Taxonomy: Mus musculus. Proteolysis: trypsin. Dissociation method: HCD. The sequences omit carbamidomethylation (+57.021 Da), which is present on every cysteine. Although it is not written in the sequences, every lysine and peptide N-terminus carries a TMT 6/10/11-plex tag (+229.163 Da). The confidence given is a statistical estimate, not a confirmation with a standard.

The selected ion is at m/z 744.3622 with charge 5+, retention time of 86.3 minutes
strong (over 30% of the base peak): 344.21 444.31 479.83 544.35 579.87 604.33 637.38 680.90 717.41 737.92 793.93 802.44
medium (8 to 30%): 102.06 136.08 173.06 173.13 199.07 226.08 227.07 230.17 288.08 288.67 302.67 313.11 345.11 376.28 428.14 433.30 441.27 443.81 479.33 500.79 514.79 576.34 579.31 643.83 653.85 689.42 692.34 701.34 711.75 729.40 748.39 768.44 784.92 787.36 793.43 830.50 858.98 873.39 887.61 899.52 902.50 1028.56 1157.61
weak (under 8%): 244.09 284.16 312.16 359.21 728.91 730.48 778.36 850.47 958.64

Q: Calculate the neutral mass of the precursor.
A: It is 3716.775 Da, since (m/z − 1.00728) × 5 gives that value.

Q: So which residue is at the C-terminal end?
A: K = lysine.

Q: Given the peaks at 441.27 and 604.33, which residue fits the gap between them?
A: A gap of 163.06 fits tyrosine (Y), residue mass 163.06.

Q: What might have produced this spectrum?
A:
1. NPYLLS(ph)EEEDGDGDASIENSDAEAPKGK | very strong

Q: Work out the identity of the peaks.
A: imm(E) 102.06; imm(Y) 136.08; DG internal 173.06; EN-H2O internal 226.08; tag ion 230.17; EN internal 244.09; DGD internal 288.08; b1 344.21; DGDG internal 345.11; y1 376.28; y2 433.30; b2 441.27; y4++ 444.31; y5++ 479.83; y6++ 544.35; a3 576.34; y7++ 579.87; b3 604.33; y8++ 637.38; y9++ 680.90; a4 689.42; b4 717.41; y10-H2O++ 728.91; y10-NH3++ 729.40; y10++ 737.92; y11-H2O++ 793.43; y11-NH3++ 793.93; y11++ 802.44; b5 830.50; y12-NH3++ 850.47; y12++ 858.98; y4 887.61; b6-H3PO4 899.52; y13++ 902.50; y5 958.64; b7-H3PO4 1028.56; b8-H3PO4 1157.61

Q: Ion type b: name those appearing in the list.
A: b1, b2, b3, b4 and b5.

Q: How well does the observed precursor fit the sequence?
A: With a calculated m/z of 744.3583, the error comes to +5.3 ppm.

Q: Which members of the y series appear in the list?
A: y1, y2, y4, y5, y6, y7, y8, y9, y10, y11, y12 and y13.